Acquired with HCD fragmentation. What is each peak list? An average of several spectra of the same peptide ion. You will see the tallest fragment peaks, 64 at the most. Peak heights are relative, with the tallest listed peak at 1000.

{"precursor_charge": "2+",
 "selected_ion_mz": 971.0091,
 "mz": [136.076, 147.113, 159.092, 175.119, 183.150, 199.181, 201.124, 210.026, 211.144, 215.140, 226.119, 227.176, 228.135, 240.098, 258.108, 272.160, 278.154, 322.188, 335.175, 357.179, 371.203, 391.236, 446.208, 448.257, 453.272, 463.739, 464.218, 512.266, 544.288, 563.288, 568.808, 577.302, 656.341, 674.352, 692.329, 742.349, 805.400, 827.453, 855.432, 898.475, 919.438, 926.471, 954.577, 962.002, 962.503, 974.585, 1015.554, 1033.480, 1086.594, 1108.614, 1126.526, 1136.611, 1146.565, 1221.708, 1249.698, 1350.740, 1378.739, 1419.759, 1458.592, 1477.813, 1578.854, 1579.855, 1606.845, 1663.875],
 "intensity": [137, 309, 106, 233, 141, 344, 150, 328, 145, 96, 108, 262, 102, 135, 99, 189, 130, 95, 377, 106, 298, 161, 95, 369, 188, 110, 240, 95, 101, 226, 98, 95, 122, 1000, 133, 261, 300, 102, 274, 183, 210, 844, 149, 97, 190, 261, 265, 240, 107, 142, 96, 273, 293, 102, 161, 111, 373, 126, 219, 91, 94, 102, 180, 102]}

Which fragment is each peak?
147.113 y1
183.150 int. PL-CO
199.181 int. LL-CO
211.144 int. PL
227.176 int. LL
278.154 y2
335.175 y3
357.179 int. NEI
371.203 b3
446.208 y4-H2O
453.272 int. PLLE
463.739 b9++
464.218 y4
512.266 b10++
563.288 y5
568.808 b11++
656.341 y12-NH3++
692.329 y6
742.349 b7
855.432 b8
898.475 a9
926.471 b9
962.002 prec-H2O++
962.503 prec-NH3++
1015.554 y9
1086.594 y10
1108.614 a11
1136.611 b11
1221.708 a12
1249.698 b12
1350.740 a13
1378.739 b13
1477.813 b14
1578.854 a15
1579.855 a15 13C
1606.845 b15
1663.875 b16

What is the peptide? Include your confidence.
RVDAGNEIAPLLEVEGMK (prob. 99%)

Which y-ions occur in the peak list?
y1, y2, y3, y4, y5, y6, y9 and y10.

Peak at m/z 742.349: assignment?
Ion: b7. m/z: 742.349. Corresponds to the first 7 residues (RVDAGNE), charge 1+.

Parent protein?
Putative protein YbeM (ybeM, P0DP64), residues 49 to 66.

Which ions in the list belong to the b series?
b3, b7, b8, b9, b10, b11, b12, b13, b14, b15 and b16.